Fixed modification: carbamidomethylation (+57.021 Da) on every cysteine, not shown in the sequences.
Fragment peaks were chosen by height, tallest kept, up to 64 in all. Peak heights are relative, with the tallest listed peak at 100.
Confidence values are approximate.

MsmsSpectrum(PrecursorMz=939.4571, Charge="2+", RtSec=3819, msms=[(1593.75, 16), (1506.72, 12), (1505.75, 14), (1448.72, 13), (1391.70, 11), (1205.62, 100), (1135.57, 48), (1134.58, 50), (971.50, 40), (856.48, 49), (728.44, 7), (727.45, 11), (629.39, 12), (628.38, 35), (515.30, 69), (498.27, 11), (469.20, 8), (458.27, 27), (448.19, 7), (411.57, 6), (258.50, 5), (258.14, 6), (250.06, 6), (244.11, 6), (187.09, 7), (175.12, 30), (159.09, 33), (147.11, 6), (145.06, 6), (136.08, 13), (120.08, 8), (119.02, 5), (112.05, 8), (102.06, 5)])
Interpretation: DGLSGGWAYDEVLGPSVR
Reliability: 99%
Formula: C83H124N22O28
Calculated mass: 1876.8955 Da
Mass error: +2.2 ppm
Intensity explained: 78%
Observed mass: 1876.900 Da
Fragment ions: 1205.62 is y11, 515.30 is y5, 1134.58 is y10, 856.48 is y8, 971.50 is y9, 628.38 is y6, 159.09 is imm(W), 175.12 is y1, 458.27 is y4, 1505.75 is y14, 136.08 is imm(Y), 1448.72 is y13, 498.27 is y5-NH3, 1391.70 is y12, 727.45 is y7, 469.20 is b6-H2O, 145.06 is a2, 258.14 is a3, 244.11 is internal GW, 102.06 is imm(E)

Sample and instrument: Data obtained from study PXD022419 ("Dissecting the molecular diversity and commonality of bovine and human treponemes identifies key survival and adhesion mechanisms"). Experimental condition: organism: Treponema pedis; material: cell pellet. enzyme=trypsin. What were the spectra measured on? Q Exactive.